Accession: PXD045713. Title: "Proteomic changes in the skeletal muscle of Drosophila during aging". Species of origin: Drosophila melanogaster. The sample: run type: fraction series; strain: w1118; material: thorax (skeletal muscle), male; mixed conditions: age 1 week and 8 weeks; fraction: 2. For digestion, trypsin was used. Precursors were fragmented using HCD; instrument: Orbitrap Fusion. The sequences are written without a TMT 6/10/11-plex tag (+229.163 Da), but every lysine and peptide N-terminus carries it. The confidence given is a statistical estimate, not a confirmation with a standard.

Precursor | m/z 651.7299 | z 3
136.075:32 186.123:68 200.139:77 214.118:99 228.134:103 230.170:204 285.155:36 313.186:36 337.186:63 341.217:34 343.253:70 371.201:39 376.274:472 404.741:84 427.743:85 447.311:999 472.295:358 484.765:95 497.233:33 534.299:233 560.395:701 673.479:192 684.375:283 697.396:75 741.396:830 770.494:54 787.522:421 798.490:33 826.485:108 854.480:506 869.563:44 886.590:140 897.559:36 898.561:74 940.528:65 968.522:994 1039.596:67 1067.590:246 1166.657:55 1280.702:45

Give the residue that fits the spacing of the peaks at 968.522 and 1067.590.
Measured gap 99.068 versus residue mass 99.068: a match to valine (V).

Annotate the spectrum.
[(376.274, "y(1) +K"), (447.311, "y(2) +A"), (560.395, "y(3) +L"), (673.479, "y(4) +L"), (787.522, "y(5) +N"), (886.590, "y(6) +V"), (343.253, "b(1) +I"), (472.295, "b(2) +E"), (684.375, "b(4) +PD"), (741.396, "b(5) +G"), (854.480, "b(6) +L"), (968.522, "b(7) +N"), (1067.590, "b(8) +V"), (1166.657, "b(9) +V"), (1280.702, "b(10) +N"), (770.494, "y(5)-NH3"), (869.563, "y(6)-NH3"), (826.485, "a(6)"), (940.528, "a(7)"), (1039.596, "a(8)"), (186.123, "int(NV-CO)"), (200.139, "int(LN-CO)"), (214.118, "int(NV)"), (228.134, "int(LN)"), (285.155, "int(GLN)"), (313.186, "int(NVV)"), (341.217, "int(NLL)"), (497.233, "int(PDGLN)"), (230.170, "intact tag")]

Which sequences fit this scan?
IEPDGLNVVNLLAK - 0.99